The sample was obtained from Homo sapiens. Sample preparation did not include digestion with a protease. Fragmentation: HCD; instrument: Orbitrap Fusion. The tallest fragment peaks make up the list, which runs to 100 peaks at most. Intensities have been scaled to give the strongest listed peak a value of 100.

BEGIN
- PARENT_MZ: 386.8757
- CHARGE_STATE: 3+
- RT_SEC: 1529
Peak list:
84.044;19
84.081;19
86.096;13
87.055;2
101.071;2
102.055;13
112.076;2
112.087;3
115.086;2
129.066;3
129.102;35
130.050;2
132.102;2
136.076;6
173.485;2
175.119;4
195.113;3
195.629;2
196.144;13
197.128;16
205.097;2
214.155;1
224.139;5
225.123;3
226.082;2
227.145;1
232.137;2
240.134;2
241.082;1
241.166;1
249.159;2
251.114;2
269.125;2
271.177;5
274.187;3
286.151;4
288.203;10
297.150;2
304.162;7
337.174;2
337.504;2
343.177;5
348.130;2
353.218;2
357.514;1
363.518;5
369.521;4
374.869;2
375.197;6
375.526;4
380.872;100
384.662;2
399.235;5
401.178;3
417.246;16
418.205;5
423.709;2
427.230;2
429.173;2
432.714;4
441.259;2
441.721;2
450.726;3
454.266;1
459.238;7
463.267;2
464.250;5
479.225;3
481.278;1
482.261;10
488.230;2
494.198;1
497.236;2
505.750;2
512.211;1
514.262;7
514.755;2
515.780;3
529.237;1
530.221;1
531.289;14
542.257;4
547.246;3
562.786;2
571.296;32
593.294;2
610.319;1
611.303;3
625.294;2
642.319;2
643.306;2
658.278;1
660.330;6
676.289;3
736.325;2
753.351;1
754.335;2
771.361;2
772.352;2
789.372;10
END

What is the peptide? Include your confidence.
{"QLKEENERL": "99%"}

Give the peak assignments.
- 132.102: y1 +L
- 288.203: y2 +R
- 417.246: y3 +E
- 531.289: y4 +N
- 660.330: y5 +E
- 789.372: y6 +E
- 459.238: y7++ +K
- 515.780: y8++ +L
- 514.262: b8++
- 271.177: y2-NH3
- 399.235: y3-H2O
- 642.319: y5-H2O
- 643.306: y5-NH3
- 771.361: y6-H2O
- 772.352: y6-NH3
- 450.726: y7-NH3++
- 224.139: b2-H2O
- 225.123: b2-NH3
- 353.218: b3-NH3
- 481.278: b4-H2O
- 482.261: b4-NH3
- 610.319: b5-H2O
- 611.303: b5-NH3
- 505.750: b8-NH3++
- 101.071: a1
- 214.155: a2
- 380.872: precursor-H2O+++
- 286.151: int. ER
- 529.237: int. ENER
- 84.044: immonium E-H2O
- 84.081: immonium K-NH3
- 86.096: immonium L/I
- 87.055: immonium N
- 102.055: immonium E
- 112.087: immonium R-NH3

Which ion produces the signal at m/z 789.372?
m/z 789.372 is identified as y6, representing the last 6 residues (EENERL), charge 1+.

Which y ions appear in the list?
y1, y2, y3, y4, y5, y6, y7 and y8.

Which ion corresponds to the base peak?
The m/z 380.872 peak is precursor-H2O+++, meaning the whole peptide after loss of water.